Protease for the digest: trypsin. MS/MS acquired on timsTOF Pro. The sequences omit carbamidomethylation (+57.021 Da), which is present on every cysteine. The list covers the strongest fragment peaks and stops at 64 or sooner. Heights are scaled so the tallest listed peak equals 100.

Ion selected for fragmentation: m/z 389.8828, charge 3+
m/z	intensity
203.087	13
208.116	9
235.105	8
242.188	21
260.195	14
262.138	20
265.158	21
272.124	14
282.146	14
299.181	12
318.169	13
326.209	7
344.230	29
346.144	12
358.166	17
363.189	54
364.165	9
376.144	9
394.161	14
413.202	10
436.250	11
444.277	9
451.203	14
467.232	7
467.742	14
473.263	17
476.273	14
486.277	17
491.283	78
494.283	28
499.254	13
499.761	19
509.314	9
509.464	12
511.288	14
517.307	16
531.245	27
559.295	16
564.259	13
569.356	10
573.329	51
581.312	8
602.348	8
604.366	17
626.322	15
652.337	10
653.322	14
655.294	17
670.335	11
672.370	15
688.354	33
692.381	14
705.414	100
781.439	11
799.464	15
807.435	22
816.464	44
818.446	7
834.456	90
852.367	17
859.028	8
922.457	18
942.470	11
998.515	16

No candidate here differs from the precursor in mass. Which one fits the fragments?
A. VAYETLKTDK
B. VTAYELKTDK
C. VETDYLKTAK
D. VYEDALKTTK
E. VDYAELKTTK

Choose A, VAYETLKTDK. How many b and y ions match? 8 for A, 5 for B, 0 for C, 0 for D and 0 for E.

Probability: 99%
Assignments: 262.14: y2, 363.19: y3, 394.16: YET internal, 473.26: y4-H2O, 491.28: y4, 499.25: y8++, 564.26: b5, 604.37: y5, 705.41: y6, 834.46: y7